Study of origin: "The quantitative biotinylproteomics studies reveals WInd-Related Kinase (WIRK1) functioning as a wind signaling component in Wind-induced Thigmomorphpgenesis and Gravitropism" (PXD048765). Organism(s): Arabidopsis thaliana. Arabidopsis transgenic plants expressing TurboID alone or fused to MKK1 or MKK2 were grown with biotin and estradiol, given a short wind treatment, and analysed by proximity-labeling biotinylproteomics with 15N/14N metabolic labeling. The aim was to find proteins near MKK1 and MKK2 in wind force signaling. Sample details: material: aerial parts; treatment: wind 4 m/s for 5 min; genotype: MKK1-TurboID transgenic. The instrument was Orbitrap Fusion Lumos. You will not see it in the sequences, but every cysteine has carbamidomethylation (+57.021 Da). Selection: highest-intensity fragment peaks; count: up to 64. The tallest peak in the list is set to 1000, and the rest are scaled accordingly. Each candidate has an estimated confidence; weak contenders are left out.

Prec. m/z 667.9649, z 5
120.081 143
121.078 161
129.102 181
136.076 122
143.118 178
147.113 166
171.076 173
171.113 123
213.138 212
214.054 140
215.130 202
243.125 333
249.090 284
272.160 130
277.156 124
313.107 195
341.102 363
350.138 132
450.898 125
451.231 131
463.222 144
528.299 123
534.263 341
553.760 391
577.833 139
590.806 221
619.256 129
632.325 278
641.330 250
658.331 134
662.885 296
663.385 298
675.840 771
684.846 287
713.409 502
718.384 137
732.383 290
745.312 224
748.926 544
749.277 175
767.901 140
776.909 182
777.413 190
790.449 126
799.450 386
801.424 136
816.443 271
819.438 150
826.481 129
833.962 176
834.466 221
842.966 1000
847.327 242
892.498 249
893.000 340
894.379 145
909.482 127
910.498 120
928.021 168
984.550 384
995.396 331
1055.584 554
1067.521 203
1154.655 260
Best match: TM[+15.9949]TLPAHEGLITSLAVSTATGLVASASHDKLVK
Confidence in the match: 0.99
PTMs: oxidation on M2; Monoisotopic mass: 3334.7806 Da; Error: +2.2 ppm; Explained intensity: 67%; Bonds covered: 19 of 32; Protein: Transcriptional corepressor LEUNIG (LUG, Q9FUY2); Location: 896-928; Organism: Arabidopsis thaliana
Identified fragments: 842.97: y17²⁺; 675.84: b13-H2O²⁺; 1055.58: y10; 748.93: y15²⁺; 713.41: y14²⁺; 799.45: y16²⁺; 984.55: y9; 534.26: b10²⁺; 893.00: y18²⁺ isotope; 663.39: y13²⁺ isotope; 662.89: y13²⁺; 732.38: b14-H2O²⁺; 684.85: b13²⁺; 249.09: b2; 632.33: b12-H2O²⁺; 1154.66: y11; 641.33: b12²⁺; 892.50: y18²⁺; 590.81: b11²⁺; 834.47: y17-H2O²⁺ isotope; 1067.52: b10; 777.41: b15²⁺ isotope; 776.91: b15²⁺; 129.10: y1-H2O; 143.12: int GL-CO; 833.96: y17-H2O²⁺; 928.02: y19²⁺; 147.11: y1; 463.22: b4; 767.90: b15-H2O²⁺; 577.83: y11²⁺; 350.14: b3; 272.16: int SLA; 826.48: y7; 790.45: y16-H2O²⁺; 171.11: int GL; 528.30: y10²⁺